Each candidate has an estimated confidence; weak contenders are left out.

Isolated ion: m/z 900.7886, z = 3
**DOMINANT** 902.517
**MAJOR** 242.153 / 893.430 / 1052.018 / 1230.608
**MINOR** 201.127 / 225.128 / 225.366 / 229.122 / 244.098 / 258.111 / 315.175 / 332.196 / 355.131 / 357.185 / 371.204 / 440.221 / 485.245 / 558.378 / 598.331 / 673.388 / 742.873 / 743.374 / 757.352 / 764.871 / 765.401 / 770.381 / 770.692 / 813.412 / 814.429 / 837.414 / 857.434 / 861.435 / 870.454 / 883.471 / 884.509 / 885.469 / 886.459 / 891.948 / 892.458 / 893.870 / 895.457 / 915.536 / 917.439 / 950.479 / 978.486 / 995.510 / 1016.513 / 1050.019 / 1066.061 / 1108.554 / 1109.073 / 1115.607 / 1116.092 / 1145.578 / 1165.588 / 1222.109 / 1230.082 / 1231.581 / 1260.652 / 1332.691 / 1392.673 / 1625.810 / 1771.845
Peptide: IQENIFGIC(+57.02)PHMTEDNKDLIQGK
Estimated confidence: 99%
Runners-up: none close
Modified residues: carbamidomethylation on C9 | Theoretical neutral mass: 2699.3047 Da | Error: +14.5 ppm | Intensity explained: 35% | Backbone bonds with an ion: 13 of 22 | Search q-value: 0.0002 | Taxon: Homo sapiens | Order not shown by the fragments: I1-Q2, G7-I8, H11-M12, T13-D15, N16-K17, Q21-K23
Labelled peaks: 332.196 y3+, 558.378 y5+, 673.388 y6+, 915.536 y8+, 1260.652 y11+, 764.871 y13++, 1625.810 y14+, 813.412 y14++, 893.430 y15++, 978.486 y17++, 1052.018 y18++, 1108.554 y19++, 1165.588 y20++, 1230.082 y21++, 242.153 b2+, 485.245 b4+, 598.331 b5+, 315.175 y3-NH3+, 225.128 b2-NH3+

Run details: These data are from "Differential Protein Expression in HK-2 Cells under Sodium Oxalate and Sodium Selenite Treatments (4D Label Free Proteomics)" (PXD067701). Sample: Homo sapiens. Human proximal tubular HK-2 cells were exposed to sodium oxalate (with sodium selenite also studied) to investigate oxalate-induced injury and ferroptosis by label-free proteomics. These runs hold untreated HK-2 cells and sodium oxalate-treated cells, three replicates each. Recorded for this sample: strain: HK-2; material: cells. Proteolytic enzyme: trypsin. Fragment spectra were generated by HCD and measured on Q Exactive.